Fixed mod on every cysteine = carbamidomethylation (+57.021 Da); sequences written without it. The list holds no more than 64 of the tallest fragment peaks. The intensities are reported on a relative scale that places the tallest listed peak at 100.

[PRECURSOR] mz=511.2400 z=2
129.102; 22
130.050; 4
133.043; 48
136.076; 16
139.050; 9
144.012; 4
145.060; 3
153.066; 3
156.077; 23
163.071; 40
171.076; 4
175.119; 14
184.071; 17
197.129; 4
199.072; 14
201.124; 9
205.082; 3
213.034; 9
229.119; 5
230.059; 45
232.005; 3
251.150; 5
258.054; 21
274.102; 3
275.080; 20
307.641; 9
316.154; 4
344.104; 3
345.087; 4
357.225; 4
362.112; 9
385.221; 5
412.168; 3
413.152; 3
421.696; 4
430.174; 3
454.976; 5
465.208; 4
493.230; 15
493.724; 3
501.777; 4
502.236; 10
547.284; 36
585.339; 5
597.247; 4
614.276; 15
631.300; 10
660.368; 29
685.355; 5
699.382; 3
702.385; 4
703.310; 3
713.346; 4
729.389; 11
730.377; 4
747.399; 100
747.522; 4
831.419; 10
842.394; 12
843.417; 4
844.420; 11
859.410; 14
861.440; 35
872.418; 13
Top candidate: CNSIRVESG (almost certain)
Theoretical neutral mass: 1020.4658 Da
Precursor mass error: -0.4 ppm
Share of listed intensity explained: 62%
Bond coverage: 6 of 8
Measured neutral mass: 1020.465 Da
Explained peaks:
133.04 a_1
145.06 y_2-H2O
163.07 y_2
201.12 SI internal
229.12 VE internal
258.05 b_2-NH3
274.10 y_3-H2O
275.08 b_2
307.64 b_5-NH3²⁺
316.15 b_5²⁺
344.10 b_3-H2O
345.09 b_3-NH3
357.23 SIR internal
362.11 b_3
385.22 RVE internal
421.70 b_7-NH3²⁺
465.21 b_8-NH3²⁺
502.24 precursor-H2O²⁺
547.28 y_5
614.28 b_5-NH3
631.30 b_5
660.37 y_6
713.35 b_6-NH3
729.39 y_7-H2O
747.40 y_7
831.42 a_7
844.42 y_8-NH3
859.41 b_7
861.44 y_8

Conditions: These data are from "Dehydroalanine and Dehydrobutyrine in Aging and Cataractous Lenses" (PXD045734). The biological source of the sample is Homo sapiens. The study quantifies dehydroalanine and dehydrobutyrine modifications on human lens proteins as a function of donor age and age-related nuclear cataract. Lenses from donors of different age groups, with or without cataract, were dissected into regions and fractionated by solubility before label-free proteomics. Sample details: material: lens fiber cells; extract: urea-insoluble fraction; lens region: outer nucleus. Protease used: trypsin. MS instrument: Q Exactive | fragmentation: HCD.